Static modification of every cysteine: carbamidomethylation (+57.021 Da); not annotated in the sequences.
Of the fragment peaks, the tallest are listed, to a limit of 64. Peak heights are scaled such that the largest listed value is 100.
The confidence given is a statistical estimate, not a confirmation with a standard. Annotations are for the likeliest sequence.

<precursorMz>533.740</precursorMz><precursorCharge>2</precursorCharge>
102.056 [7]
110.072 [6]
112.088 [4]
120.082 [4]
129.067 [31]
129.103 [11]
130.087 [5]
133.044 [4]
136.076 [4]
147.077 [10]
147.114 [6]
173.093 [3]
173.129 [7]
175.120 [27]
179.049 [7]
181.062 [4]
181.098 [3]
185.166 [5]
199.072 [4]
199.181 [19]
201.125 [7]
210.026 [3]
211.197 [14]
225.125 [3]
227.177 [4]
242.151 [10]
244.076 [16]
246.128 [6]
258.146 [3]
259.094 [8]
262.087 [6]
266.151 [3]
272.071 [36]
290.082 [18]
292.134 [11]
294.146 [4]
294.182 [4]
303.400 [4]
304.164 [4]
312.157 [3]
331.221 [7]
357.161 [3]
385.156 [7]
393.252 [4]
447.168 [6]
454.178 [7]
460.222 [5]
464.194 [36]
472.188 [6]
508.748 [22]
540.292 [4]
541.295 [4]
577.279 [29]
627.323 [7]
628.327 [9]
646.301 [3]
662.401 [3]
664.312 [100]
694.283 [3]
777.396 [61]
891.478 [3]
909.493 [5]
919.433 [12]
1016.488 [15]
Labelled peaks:
y1 +R 175.120
y2 +E 304.164
y3 +C 464.194
y4 +I 577.279
y5 +S 664.312
y6 +L 777.396
b2 +EC 290.082
y3-NH3 447.168
y5-H2O 646.301
b2-H2O 272.071
b3-H2O 385.156
b4-H2O 472.188
a1 102.056
a2 262.087
LS-CO internal 173.129
LS internal 201.125
imm R-NH3 112.088
imm C(cam) 133.044
Proposed sequence: ECLSICER [99%]
PTMs: only the fixed ones | Theoretical neutral mass: 1065.4583 Da | Bonds covered: 6 of 7 | Protein: Large ribosomal subunit protein bL21m (mRpL21, Q9VVX4) | Position in protein: 58-65 | Taxon: Drosophila melanogaster | Measured neutral mass: 1065.465 Da

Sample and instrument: Source organism: Drosophila melanogaster. The digesting enzyme was trypsin. Peptide fragmentation: HCD.